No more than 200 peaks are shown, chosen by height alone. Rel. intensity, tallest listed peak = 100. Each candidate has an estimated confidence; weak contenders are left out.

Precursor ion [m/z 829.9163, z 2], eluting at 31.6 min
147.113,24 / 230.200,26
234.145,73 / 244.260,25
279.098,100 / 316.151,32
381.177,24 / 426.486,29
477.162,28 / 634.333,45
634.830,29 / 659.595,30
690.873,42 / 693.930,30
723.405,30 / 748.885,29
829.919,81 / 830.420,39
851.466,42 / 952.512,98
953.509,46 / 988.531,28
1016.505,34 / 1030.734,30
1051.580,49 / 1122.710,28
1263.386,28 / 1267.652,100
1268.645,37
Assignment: YDISEVTQKDFVSK (99%)
Molecular formula: C74H115N17O26
Monoisotopic mass: 1657.8199 Da
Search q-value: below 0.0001
Source protein: TIGR02453 family protein (Fjoh_0215, A5FNG1)
Position in protein: 188-201
Organism: Flavobacterium johnsoniae
Peak labels:
* 147.113 = y1
* 234.145 = y2
* 279.098 = b2
* 316.151 = internal DIS
* 634.333 = y11++
* 634.830 = y11++ iso1
* 690.873 = y12++
* 723.405 = y6
* 829.919 = precursor++
* 830.420 = precursor++ iso1
* 851.466 = y7
* 952.512 = y8
* 953.509 = y8 iso1
* 1051.580 = y9
* 1267.652 = y11
* 1268.645 = y11 iso1

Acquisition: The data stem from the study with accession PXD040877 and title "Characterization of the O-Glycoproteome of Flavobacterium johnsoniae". The sample was taken from Flavobacterium johnsoniae UW101. Conditions of this sample: strain: UW101; extract: SDS-PAGE gel bands, trypsin digest. enzyme=trypsin. Instrument | Orbitrap Fusion Lumos.